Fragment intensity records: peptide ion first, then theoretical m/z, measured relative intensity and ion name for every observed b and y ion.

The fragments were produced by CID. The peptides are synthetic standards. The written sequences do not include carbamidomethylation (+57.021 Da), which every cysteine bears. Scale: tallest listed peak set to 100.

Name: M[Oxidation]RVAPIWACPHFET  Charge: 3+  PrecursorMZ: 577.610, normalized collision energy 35
202.110	1	b3(2+)
237.628	1	b4(2+)
249.108	1	y2
267.121	1	y4(2+)
286.155	8	b5(2+)
304.144	1	b2
315.648	2	y5(2+)
342.697	6	b6(2+)
395.663	5	y6(2+)
396.177	3	y3
403.212	1	b3
431.182	18	y7(2+)
435.736	35	b7(2+)
471.255	100	b8(2+)
474.249	8	b4
524.221	25	y8(2+)
533.235	6	y4
551.270	75	b9(2+)
599.797	1	b10(2+)
629.290	2	y10(2+)
630.288	43	y5
668.326	2	b11(2+)
684.386	34	b6
714.342	1	y12(2+)
741.860	2	b12(2+)
790.319	32	y6
792.393	8	y13(2+)
806.382	61	b13(2+)
861.356	21	y7
870.465	10	b7
941.503	6	b8
1047.435	6	y8
1101.533	1	b9
1160.519	1	y9

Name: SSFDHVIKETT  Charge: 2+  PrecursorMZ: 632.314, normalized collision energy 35
221.113	5	y2
287.616	1	b5(2+)
296.171	9	y5(2+)
322.140	1	b3
337.151	1	b6(2+)
345.705	1	y6(2+)
350.156	3	y3
414.235	8	y7(2+)
437.167	7	b4
457.740	3	b8(2+)
478.251	31	y4
522.261	27	b9(2+)
545.282	12	y9(2+)
572.785	100	b10(2+)
574.226	16	b5
588.798	5	y10(2+)
591.335	31	y5
673.294	42	b6
690.403	10	y6
786.378	76	b7
827.462	12	y7
914.473	17	b8
942.489	5	y8
1043.516	12	b9
1089.557	1	y9
1144.563	1	b10
1176.589	1	y10

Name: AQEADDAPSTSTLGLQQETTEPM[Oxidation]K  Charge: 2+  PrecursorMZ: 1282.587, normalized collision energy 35
391.201	18	y3
400.183	1	b4
515.210	5	b5
520.244	3	y4
621.291	5	y5
630.237	7	b6
695.848	1	y12(2+)
701.274	19	b7
722.339	11	y6
746.372	1	y13(2+)
798.326	2	b8
840.411	1	y15(2+)
851.382	10	y7
883.927	1	y16(2+)
885.358	4	b9
932.454	18	y17(2+)
967.972	20	y18(2+)
979.440	17	y8
986.406	8	b10
1025.486	3	y19(2+)
1073.438	7	b11
1082.999	2	y20(2+)
1107.499	33	y9
1118.518	7	y21(2+)
1174.486	5	b12
1183.039	9	y22(2+)
1220.583	13	y10
1247.068	2	y23(2+)
1287.570	2	b13
1344.591	3	b14
1390.688	23	y12
1457.675	16	b15
1491.736	22	y13
1578.768	34	y14
1585.734	9	b16
1679.816	12	y15
1713.793	5	b17
1766.848	7	y16
1842.835	6	b18
1863.900	100	y17
1934.938	17	y18
1943.883	3	b19

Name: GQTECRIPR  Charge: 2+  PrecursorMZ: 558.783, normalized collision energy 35
175.119	11	y1
186.087	8	b2
271.182	3	y4(2+)
272.172	41	y2
287.135	3	b3
351.197	100	y5(2+)
366.658	1	b6(2+)
385.256	23	y3
415.719	7	y6(2+)
416.178	3	b4
423.200	2	b7(2+)
466.243	16	y7(2+)
530.272	12	y8(2+)
541.357	44	y4
576.208	2	b5
701.388	6	y5
732.309	31	b6
830.430	1	y6
845.393	37	b7
931.478	2	y7
942.446	12	b8
1059.536	1	y8

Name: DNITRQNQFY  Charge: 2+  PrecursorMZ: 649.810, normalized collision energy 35
182.081	1	y1
230.077	5	b2
329.150	33	y2
343.161	4	b3
421.709	1	b7(2+)
428.209	1	y6(2+)
444.209	4	b4
457.208	4	y3
478.733	1	y7(2+)
485.739	16	b8(2+)
535.275	6	y8(2+)
559.273	100	b9(2+)
571.251	7	y4
592.296	2	y9(2+)
600.310	12	b5
699.310	6	y5
728.369	14	b6
842.411	12	b7
855.411	10	y6
956.458	19	y7
970.470	57	b8
1069.542	2	y8
1117.538	7	b9